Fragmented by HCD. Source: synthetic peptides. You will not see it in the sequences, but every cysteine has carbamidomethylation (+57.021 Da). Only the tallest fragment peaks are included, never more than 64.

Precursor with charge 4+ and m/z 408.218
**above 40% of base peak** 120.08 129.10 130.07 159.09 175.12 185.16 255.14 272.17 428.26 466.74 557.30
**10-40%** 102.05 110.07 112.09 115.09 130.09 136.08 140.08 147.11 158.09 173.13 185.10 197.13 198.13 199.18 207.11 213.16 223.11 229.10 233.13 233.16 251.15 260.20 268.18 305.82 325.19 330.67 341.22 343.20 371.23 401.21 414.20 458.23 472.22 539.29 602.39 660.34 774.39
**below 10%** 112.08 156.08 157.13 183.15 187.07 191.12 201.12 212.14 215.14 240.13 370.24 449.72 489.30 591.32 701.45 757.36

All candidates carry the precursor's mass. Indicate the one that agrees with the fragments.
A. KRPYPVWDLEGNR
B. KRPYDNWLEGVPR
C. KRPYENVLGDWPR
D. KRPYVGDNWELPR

Choose B, KRPYDNWLEGVPR.

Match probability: 99%
Peak identities: Imm-W at 159.09, y4+ at 428.26, y2+ at 272.17, y1+ at 175.12, y5+ at 557.30, y2-NH3+ at 255.14, Imm-Y at 136.08, y5-H2O+ at 539.29, b6+ at 774.39, b5+ at 660.34, b2-NH3+ at 268.18, y1-NH3+ at 158.09, Imm-R-NH3 at 112.09, internal VP at 197.13, b7-NH3++ at 472.22, Imm-E at 102.05, internal EG at 187.07, b6-NH3+ at 757.36